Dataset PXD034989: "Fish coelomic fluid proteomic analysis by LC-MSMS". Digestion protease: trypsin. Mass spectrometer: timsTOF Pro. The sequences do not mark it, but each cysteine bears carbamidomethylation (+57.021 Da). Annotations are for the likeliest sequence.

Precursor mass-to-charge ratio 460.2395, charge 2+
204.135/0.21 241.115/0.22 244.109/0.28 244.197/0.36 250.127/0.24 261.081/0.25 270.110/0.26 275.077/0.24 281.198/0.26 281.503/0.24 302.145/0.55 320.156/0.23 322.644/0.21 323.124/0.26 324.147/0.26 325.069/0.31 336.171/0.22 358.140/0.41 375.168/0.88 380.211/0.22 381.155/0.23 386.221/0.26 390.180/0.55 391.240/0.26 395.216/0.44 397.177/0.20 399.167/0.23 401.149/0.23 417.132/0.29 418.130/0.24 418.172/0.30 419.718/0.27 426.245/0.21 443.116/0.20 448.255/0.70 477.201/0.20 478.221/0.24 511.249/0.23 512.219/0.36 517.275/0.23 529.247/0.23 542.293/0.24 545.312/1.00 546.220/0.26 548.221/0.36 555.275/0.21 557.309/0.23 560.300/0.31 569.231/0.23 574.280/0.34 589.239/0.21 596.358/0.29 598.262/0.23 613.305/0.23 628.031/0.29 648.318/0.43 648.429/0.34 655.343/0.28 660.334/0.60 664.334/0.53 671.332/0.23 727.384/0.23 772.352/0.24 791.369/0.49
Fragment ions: {"y3+ +FPK": 391.240, "y4+ +G": 448.255, "y5+ +P": 545.312, "y6+ +D": 660.334, "y7+ +M": 791.369, "b3+ +KMD": 375.168, "b5+ +PG": 529.247, "b3-NH3+": 358.140, "b5-NH3+": 512.219, "int(DPG)": 270.110, "int(MDPG)": 401.149}
Leading candidate: KMDPGFPK
Conf.: good
Precursor mass error: +1.2 ppm | Cleavages seen: 5 of 7 | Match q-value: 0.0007 | Measured neutral mass: 918.464 Da | Order not shown by the fragments: F6-K8